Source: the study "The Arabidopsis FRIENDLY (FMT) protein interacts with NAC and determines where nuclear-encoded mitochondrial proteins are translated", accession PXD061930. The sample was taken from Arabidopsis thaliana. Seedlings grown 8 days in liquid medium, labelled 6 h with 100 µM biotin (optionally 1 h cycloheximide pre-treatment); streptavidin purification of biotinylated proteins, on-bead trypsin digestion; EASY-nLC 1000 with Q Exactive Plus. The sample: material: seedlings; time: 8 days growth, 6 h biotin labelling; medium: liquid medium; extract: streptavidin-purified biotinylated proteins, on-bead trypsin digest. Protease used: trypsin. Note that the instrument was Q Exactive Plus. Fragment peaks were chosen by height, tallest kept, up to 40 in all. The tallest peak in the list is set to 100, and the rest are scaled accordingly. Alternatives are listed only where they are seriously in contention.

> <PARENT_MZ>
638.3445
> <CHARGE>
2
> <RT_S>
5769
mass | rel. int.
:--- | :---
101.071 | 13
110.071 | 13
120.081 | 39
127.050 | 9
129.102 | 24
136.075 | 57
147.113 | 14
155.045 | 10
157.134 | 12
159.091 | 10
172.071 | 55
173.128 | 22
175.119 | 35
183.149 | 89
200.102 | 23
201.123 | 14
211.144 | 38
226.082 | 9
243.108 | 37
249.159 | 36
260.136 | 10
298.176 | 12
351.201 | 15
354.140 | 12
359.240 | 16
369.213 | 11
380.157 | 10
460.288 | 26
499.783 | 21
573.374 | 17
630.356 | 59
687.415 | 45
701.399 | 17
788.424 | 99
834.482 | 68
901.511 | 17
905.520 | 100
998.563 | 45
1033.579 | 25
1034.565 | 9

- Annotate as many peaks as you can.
  175.119 -> y1, 359.240 -> y3, 460.288 -> y4, 573.374 -> y5, 687.415 -> y6, 834.482 -> y7, 905.520 -> y8, 1033.579 -> y9, 172.071 -> b2, 243.108 -> b3, 155.045 -> b2-NH3, 226.082 -> b3-NH3, 354.140 -> b4-NH3, 200.102 -> int(AQ), 101.071 -> imm(Q), 120.081 -> imm(F)

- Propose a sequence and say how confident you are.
  1) GNAQAFNLTALR: 0.99

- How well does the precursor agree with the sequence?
  The m/z calculates to 638.3438, so the error is +1.0 ppm.